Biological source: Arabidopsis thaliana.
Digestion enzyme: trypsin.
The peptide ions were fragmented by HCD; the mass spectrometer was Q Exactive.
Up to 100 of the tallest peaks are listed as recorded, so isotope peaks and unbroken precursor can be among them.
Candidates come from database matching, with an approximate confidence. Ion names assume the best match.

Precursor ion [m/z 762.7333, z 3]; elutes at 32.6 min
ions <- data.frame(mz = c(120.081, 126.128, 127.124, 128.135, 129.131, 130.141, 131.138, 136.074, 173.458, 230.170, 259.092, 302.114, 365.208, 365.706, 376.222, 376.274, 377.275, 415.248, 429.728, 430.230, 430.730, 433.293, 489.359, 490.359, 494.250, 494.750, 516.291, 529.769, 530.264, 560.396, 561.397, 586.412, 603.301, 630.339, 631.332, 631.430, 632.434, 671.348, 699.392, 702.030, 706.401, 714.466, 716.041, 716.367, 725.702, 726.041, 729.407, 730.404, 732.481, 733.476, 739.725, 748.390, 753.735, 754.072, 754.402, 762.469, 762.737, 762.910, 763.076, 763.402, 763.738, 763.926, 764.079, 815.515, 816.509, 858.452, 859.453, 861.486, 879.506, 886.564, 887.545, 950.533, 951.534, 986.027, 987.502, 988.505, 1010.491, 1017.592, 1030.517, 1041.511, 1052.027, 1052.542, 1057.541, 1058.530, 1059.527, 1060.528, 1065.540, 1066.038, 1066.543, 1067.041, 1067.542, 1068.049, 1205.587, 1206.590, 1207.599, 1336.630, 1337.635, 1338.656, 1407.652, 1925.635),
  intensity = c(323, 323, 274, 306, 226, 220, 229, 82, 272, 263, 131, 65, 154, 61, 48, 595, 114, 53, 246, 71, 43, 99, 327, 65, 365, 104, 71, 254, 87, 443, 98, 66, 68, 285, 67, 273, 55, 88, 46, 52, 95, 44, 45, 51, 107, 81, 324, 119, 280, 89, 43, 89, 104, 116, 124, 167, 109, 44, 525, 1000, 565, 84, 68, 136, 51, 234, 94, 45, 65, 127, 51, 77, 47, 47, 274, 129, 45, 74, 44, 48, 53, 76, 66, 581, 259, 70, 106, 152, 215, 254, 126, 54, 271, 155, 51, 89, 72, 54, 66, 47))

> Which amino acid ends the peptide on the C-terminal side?
Lysine (K)

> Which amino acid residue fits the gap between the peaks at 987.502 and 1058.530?
Peak-to-peak difference 71.028; matches alanine (A), residue mass 71.037.

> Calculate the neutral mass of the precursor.
2285.178 Da, where the mass equals 3 times (m/z − 1.00728).

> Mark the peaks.
y1 = 376.274; y2 = 489.359; y3 = 560.396; y4 = 631.430; y5 = 732.481; y6 = 879.506; y7 = 950.533; b2 = 415.248; b3 = 516.291; b4 = 630.339; b5 = 729.407; b6 = 858.452; b7 = 987.502; b8 = 1058.530; b9 = 1205.587; b10 = 1336.630; b11 = 1407.652; y5-H2O = 714.466; y6-CH4SO = 815.515; y6-H2O = 861.486; y8-CH4SO = 1017.592; b8-NH3 = 1041.511; internal EE = 259.092; imm. F = 120.081; tag ion = 230.170; tag reporter = 126.128; tag reporter = 127.124; tag reporter = 128.135; tag reporter = 129.131; tag reporter = 130.141; tag reporter = 131.138; y1 13C = 377.275; y2 13C = 490.359; y3 13C = 561.397; y4 13C = 632.434; b5 13C = 730.404; b6 13C = 859.453; y7 13C = 951.534; b7 13C = 988.505; b8 13C = 1059.527; b8 13C2 = 1060.528; b9 13C = 1206.590; b9 13C2 = 1207.599; b10 13C = 1337.635

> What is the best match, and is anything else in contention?
[+229.1629]-NATNVEEAFMAM[+15.9949]TAAIK[+229.1629], probability 98%

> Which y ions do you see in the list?
y1, y2, y3, y4, y5, y6 and y7.

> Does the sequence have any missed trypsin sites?
None.